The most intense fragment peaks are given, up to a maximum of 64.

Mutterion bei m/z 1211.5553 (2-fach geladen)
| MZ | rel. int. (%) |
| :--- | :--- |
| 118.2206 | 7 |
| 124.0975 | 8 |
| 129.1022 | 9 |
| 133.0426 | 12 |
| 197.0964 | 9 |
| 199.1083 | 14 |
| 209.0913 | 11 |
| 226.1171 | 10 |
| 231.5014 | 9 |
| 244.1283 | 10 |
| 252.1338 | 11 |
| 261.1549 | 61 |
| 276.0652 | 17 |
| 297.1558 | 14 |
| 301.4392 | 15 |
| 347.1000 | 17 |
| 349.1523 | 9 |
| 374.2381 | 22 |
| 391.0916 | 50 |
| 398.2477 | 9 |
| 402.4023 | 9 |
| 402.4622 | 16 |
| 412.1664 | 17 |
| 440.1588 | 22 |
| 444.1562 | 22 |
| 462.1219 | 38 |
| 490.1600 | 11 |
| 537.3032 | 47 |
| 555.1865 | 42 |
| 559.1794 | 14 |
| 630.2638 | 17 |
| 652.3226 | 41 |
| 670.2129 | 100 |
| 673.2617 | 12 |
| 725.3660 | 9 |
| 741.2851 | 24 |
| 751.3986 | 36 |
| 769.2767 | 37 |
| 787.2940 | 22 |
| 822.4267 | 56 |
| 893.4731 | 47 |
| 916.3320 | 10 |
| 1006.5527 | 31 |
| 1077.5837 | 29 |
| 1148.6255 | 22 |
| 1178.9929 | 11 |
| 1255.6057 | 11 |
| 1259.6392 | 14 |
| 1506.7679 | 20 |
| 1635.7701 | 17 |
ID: EPAC[+57.0215]DDVETEQAALAAVDYINK
Estimated confidence: 0.99
Modifications: carbamidomethylation on C4; Error: -1.9 ppm; Share of listed intensity explained: 75%; Residues the ladder does not order: E1-V7, T9-Q11, N21-K22
Labelled peaks: 670.2129 b6-H2O, 261.1549 y2, 822.4267 y7, 391.0916 internal C[+57.0215]DD, 537.3032 y4, 893.4731 y8, 555.1865 b5-H2O, 652.3226 y5, 769.2767 b7-H2O, 751.3986 y6, 1006.5527 y9, 1077.5837 y10, 374.2381 y3, 444.1562 internal PAC[+57.0215]D, 1148.6255 y11, 787.2940 b7, 440.1588 b4-H2O, 1506.7679 y14, 276.0652 internal C[+57.0215]D, 347.1000 internal AC[+57.0215]D, 1259.6392 y12-NH3, 199.1083 a2, 559.1794 internal PAC[+57.0215]DD, 133.0426 C(cam) immonium, 490.1600 internal C[+57.0215]DDV, 209.0913 b2-H2O, 916.3320 b8, 244.1283 y2-NH3, 129.1022 y1-H2O

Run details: The biological source of the sample is Sus scrofa domesticus. Enzyme used for proteolysis: trypsin. The instrument in this experiment was Q Exactive HF; ions were fragmented by HCD.